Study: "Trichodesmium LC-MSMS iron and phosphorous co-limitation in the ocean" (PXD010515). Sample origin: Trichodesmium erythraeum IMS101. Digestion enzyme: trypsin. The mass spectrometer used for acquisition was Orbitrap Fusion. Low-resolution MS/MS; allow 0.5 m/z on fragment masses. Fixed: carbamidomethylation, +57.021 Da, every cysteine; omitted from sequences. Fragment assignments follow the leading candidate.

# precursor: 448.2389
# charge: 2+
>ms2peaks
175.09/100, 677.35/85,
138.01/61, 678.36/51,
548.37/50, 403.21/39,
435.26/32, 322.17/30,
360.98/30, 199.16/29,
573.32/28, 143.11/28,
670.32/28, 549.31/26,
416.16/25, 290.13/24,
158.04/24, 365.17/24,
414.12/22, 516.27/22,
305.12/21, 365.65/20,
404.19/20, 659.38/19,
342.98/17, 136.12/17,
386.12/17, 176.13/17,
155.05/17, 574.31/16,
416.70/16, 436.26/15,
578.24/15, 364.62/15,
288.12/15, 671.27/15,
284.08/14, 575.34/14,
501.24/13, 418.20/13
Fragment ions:
175.09 → y1 +R
322.17 → y2 +F
435.26 → y3 +L
548.37 → y4 +L
677.35 → y5 +E
158.04 → y1-NH3
305.12 → y2-NH3
418.20 → y3-NH3
659.38 → y5-H2O
Ranking:
1) AM(+15.99)ELLFR (0.99)
Mods: oxidation on M2
Precursor error: -0.1 ppm
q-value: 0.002
Source protein: Glycosyl transferase, family 2 (Tery_3371, Q10Z51)
Neutral mass: 894.463 Da
Order taken from the database: A1-M2